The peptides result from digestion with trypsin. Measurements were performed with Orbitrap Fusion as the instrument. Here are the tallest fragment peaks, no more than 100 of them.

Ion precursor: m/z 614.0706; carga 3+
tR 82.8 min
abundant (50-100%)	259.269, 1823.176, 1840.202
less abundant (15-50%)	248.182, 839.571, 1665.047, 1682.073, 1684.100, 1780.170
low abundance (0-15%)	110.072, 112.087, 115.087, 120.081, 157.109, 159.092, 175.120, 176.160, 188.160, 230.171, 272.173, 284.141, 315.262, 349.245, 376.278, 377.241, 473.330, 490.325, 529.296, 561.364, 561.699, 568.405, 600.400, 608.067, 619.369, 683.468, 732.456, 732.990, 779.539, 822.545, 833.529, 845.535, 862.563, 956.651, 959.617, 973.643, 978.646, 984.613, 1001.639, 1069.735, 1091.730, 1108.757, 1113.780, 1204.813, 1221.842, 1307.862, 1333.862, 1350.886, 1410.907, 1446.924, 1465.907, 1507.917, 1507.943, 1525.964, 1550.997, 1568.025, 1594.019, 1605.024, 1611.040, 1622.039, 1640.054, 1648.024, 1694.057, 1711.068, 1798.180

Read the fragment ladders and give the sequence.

The uncharged mass of the precursor at m/z 614.0706 (3+) is 1839.190 Da.

For the y series, read from the C-terminus and start from water plus a proton (19.018):
y1 175.120: +156.102 = R
y2 272.173: +97.053 = P
y? 839.571: +567.398 = a gap, left open
y? 1108.757: +269.186 = maybe L/I + R; order not shown
y? 1221.842: +113.085 = L/I
y? 1350.886: +129.044 = E
From the final y ion to the whole peptide (MH+): 489.31 = maybe F + L/I, after taking off the terminal +229.16; order not shown

In the b series, reading runs from the N-terminus and begins at a proton (1.007):
b1 377.241: +376.234 = F with the terminal +229.16
b2 490.325: +113.084 = L/I
b3 619.369: +129.044 = E
b4 732.456: +113.087 = L/I
b5 845.535: +113.079 = L/I
b6 1001.639: +156.104 = R

That gives [TMT6plex]-FLELLR[567.398]PR; these steps do not settle the rest. Any L could be I.

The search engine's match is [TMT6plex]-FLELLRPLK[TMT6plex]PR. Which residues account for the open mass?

Gap 567.398 -> PLK[TMT6plex] (567.395)
Calculated mass 1839.186 Da; observed 1839.190 Da.

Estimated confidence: very strong
Assigned peaks: 112.087 immonium R-NH3, 120.081 immonium F, 157.109 y1-H2O, 175.120 y1, 230.171 cleaved tag, 272.173 y2, 349.245 a1, 377.241 b1, 490.325 b2, 608.067 precursor-H2O+++, 619.369 b3, 732.456 b4, 822.545 y5-NH3, 839.571 y5, 845.535 b5, 973.643 a6, 978.646 y6-NH3, 984.613 b6-NH3, 1001.639 b6, 1091.730 y7-NH3, 1108.757 y7, 1204.813 y8-NH3, 1221.842 y8, 1333.862 y9-NH3, 1350.886 y9, 1840.202 precursor